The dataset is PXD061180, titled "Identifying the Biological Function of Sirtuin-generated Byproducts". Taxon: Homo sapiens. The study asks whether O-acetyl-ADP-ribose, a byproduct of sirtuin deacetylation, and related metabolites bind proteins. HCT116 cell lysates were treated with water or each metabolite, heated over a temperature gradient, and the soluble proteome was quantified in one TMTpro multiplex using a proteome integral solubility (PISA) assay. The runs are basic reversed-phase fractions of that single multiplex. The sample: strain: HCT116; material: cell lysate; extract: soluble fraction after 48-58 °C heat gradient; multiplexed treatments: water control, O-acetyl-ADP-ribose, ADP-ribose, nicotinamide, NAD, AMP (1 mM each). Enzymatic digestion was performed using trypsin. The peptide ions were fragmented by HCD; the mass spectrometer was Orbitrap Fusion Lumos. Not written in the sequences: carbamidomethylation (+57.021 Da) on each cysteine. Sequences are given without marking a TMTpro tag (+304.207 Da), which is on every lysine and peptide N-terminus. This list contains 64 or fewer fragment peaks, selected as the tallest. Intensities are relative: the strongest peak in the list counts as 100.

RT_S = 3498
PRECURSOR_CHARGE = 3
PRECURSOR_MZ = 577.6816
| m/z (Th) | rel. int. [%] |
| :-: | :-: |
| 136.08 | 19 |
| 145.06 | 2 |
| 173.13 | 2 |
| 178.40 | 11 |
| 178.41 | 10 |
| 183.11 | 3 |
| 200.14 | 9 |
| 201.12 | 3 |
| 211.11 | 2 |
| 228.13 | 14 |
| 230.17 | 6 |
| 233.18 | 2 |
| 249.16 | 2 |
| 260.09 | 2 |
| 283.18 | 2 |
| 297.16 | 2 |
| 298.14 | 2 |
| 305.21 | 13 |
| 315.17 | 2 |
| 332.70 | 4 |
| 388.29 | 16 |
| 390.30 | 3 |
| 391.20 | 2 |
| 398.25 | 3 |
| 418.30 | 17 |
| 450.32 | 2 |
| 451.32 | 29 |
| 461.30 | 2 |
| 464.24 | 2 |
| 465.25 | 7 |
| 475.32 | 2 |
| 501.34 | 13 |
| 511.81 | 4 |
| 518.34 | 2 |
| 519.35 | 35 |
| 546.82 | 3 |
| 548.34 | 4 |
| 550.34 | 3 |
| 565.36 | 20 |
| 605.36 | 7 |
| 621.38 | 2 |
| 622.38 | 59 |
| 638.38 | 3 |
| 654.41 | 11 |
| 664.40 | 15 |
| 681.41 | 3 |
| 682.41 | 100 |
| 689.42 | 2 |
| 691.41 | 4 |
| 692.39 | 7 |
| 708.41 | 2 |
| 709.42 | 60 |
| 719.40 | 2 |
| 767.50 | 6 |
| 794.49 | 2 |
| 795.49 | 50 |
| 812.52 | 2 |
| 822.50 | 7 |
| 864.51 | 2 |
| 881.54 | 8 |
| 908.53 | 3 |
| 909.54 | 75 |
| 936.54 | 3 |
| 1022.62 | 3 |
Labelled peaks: imm(Y) 136.08; int(SG) 145.06; int(LS-CO) 173.13; int(LS-H2O) 183.11; int(LN-CO) 200.14; int(LS) 201.12; int(LN) 228.13; y2^2 283.18; int(NLS-H2O) 297.16; intact tag 305.21; int(NLS) 315.17; a1 390.30; int(YLN) 391.20; b1 418.30; y1 451.32; b2-H2O 501.34; b2 519.35; y2-NH3 548.34; y2 565.36; y3-NH3 605.36; y3 622.38; a3 654.41; b3-H2O 664.40; b3 682.41; y4-H2O 691.41; y4-NH3 692.39; y4 709.42; a4 767.50; b4 795.49; y5 822.50; a5 881.54; b5 909.54; y6 936.54; b6 1022.62
Top candidate: LTYLNLSGNK - 99%
Theoretical neutral mass: 1730.0224 Da; Intensity explained: 85%; Backbone bonds with an ion: 9 of 9; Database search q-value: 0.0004; Protein: Acidic leucine-rich nuclear phosphoprotein 32 family member E (ANP32E, Q9BTT0); Location: 90-99; Observed mass: 1730.023 Da